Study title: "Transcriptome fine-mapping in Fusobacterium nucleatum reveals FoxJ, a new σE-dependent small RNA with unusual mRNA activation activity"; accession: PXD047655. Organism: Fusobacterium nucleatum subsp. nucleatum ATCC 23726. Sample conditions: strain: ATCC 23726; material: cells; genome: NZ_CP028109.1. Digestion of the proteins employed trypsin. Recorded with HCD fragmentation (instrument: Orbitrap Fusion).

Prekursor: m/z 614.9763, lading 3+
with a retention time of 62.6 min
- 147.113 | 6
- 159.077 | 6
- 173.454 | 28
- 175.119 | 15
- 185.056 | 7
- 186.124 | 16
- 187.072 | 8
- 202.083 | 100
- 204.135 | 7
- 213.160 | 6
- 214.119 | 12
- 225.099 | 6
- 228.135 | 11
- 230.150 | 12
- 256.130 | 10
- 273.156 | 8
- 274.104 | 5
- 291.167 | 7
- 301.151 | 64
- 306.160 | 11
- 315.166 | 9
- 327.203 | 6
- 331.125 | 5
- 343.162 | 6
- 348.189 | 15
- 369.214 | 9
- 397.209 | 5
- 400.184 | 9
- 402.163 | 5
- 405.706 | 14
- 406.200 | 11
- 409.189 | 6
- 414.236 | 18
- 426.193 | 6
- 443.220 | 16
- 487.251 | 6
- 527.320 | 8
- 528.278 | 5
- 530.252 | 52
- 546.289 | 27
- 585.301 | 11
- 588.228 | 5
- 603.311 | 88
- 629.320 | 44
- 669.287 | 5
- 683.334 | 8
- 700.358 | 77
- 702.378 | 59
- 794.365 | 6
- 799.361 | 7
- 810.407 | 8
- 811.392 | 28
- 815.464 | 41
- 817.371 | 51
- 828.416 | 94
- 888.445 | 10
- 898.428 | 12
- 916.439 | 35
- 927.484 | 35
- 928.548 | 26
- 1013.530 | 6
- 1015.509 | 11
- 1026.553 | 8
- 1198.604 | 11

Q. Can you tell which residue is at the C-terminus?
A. That is arginine (R).

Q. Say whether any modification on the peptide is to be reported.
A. Nope.

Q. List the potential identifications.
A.
  TKGEAGTGDVVQAVSHMR (very strong)

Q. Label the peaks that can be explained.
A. int(GT) (159.077) | y1 (175.119) | int(KG) (186.124) | int(GE) (187.072) | int(SH) (225.099) | int(VQ) (228.135) | b2 (230.150) | int(TGD) (274.104) | y2 (306.160) | y5(2+) (315.166) | int(VVQ) (327.203) | int(GTGD) (331.125) | b8-NH3(2+) (343.162) | b9-H2O(2+) (400.184) | y7-H2O(2+) (405.706) | y7-NH3(2+) (406.200) | b9(2+) (409.189) | y3-NH3 (426.193) | y3 (443.220) | b5 (487.251) | y4 (530.252) | y5 (629.320) | y6-NH3 (683.334) | y6 (700.358) | b9-H2O (799.361) | y7-H2O (810.407) | y7-NH3 (811.392) | b9 (817.371) | y7 (828.416) | a10 (888.445) | b10-H2O (898.428) | b10 (916.439) | y8 (927.484) | b11 (1015.509) | y9 (1026.553) | y11 (1198.604)
Probable second peptide in the scan: SNVLLVGPTGSGK (2+), giving y1 (147.113) | b2 (202.083) | y2 (204.135) | y3 (291.167) | b3 (301.151) | y4 (348.189) | b4 (414.236) | b5 (527.320) | y6 (546.289) | y7 (603.311) | y8 (702.378) | y9 (815.464) | y10 (928.548)